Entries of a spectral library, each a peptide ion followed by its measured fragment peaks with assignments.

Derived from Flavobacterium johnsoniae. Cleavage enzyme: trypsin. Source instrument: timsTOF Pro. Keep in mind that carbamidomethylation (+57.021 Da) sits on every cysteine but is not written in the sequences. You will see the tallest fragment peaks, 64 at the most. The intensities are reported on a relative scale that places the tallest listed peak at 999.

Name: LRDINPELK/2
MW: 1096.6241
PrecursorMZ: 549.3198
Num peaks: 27
260.196 37 y(2)
385.221 22 b(3)
470.315 15
486.292 56 y(4)
498.298 34 b(4)
515.333 15
540.315 11 prec-H2O²⁺
584.346 24
595.316 23 b(5)-NH3
600.333 29 y(5)
612.346 341 b(5)
692.362 16 b(6)-NH3
709.400 33 b(6)
725.426 10
726.421 25
794.428 11
810.447 95 y(7)-H2O
821.424 28 b(7)-NH3
828.448 43 y(7)
838.442 304 b(7)
923.527 44 a(8)
951.529 67 b(8)
967.512 24 y(8)-NH3
969.555 26
984.544 13 y(8)
1080.618 37
1097.634 999 prec
Match probability: 0.99

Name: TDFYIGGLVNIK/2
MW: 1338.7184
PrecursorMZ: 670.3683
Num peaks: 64
260.194 37 y(2)
263.104 43 internal DF
283.135 75
287.142 15
311.136 46
318.140 24
336.153 16 a(3)
364.153 195 b(3)
374.240 52 y(3)
395.268 16
398.219 26
424.220 24 internal FYI
426.172 60
432.213 22
438.167 16
440.297 23
454.159 29
473.305 73 y(4)
481.212 39
499.217 199 a(4)
509.203 22 b(4)-H2O
510.300 19
527.219 97 b(4)
538.222 24
555.303 36
556.242 15
562.838 20
566.217 24
567.286 15
585.331 22
605.309 22
612.295 78
622.283 18 b(5)-H2O
622.401 16
640.297 112 b(5)
643.409 115 y(6)
656.339 15
661.355 28 prec-H2O²⁺
667.421 59
680.302 15
682.426 23
700.434 999 y(7)
704.383 16
719.410 18
736.336 32 b(7)-H2O
744.353 15
749.382 27
751.377 33
764.004 18
794.404 15
809.389 24
813.519 611 y(8)
830.472 28
850.403 18
925.518 15
958.570 26
976.590 141 y(9)
1059.586 17
1094.605 15
1123.659 24 y(10)
1189.617 19
1194.642 15
1240.699 22
1322.711 41
Match probability: 0.99

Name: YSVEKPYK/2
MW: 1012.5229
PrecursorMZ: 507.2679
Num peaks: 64
223.106 55 a(2)
233.099 30
240.133 18 internal EK-H2O
251.100 21 b(2)
258.145 23 internal EK
293.166 12
310.173 64 y(2)
316.154 12
344.126 11
357.215 18 internal VEK
383.222 16
389.213 75
407.228 353 y(3)
444.238 14
479.213 45 b(4)
485.262 16
489.254 22
498.765 20
499.337 11
517.313 57 y(4)-H2O
518.257 25 internal EKPY
535.325 251 y(4)
589.349 11
607.313 20 b(5)
617.327 39
628.374 39
635.345 16
644.376 12
646.357 91 y(5)-H2O
659.384 22
663.310 63
664.365 425 y(5)
664.436 11
668.362 12
675.357 21
701.406 31
704.359 53 b(6)
705.348 12
711.412 11
722.373 16
726.409 14
729.420 85
737.412 28
745.425 31 y(6)-H2O
752.340 10
763.435 577 y(6)
775.402 16
798.413 12
815.435 123
817.450 15
822.422 19
832.456 114 y(7)-H2O
850.468 999 y(7)
852.469 38
860.449 29
867.425 49 b(7)
870.423 14
886.473 113
962.524 20
978.500 78
995.522 173
997.526 90
1013.530 976 prec
1014.428 37
Match probability: 0.99

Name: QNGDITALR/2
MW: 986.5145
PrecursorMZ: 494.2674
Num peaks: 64
226.081 39 b(2)-NH3
273.133 27
283.106 63 b(3)-NH3
287.190 26 y(5)²⁺
309.117 67
335.098 36
342.700 29
352.127 50
359.243 165 y(3)
373.214 32 y(7)²⁺
381.102 62
392.729 32
397.149 49 b(4)-H2O
398.133 174 b(4)-NH3
406.654 41
410.180 29
412.612 31
434.179 36
439.815 42
441.798 336
442.264 42
448.183 82
448.502 36
456.242 32
460.288 650 y(4)
465.201 39
468.242 35
475.310 28
483.221 26
532.247 26
553.229 26
558.313 26
569.240 28
573.369 407 y(5)
584.353 35
594.253 29
611.260 41
630.268 40
637.999 26
663.821 28
671.194 75
683.319 52
688.399 200 y(6)
699.328 26
705.212 29
727.349 42
732.234 49
745.425 458 y(7)
755.367 30
762.358 63
775.398 26
795.359 49
809.448 44
825.406 27
843.441 32
846.431 46
851.434 26
859.462 222 y(8)
864.448 30
870.436 72
902.420 70
926.371 26
953.474 113
969.510 999
Match probability: 0.99

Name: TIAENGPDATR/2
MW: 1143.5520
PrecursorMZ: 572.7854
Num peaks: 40
215.139 50 b(2)
267.133 11
286.175 44 b(3)
315.128 19 internal AEN
347.207 48 y(3)
357.172 11
372.153 17 internal AENG
384.172 11
413.198 10
415.219 48 b(4)
427.216 11
455.197 19
457.215 14
529.265 29 b(5)
548.146 13
550.285 12
559.283 150 y(5)
563.765 15
564.276 32 prec-NH3²⁺
569.261 16 b(6)-NH3
581.273 19
586.282 13 b(6)
616.306 317 y(6)
713.312 47 y(7)-NH3
730.348 332 y(7)
798.406 11
824.359 17
841.384 17 y(8)-H2O
842.374 35 y(8)-NH3
859.393 332 y(8)
878.398 14
880.392 14
895.396 14
912.402 92
930.427 999 y(9)
932.434 27
1043.495 11
1053.501 12
1109.526 34
1144.552 147 prec
Match probability: 0.99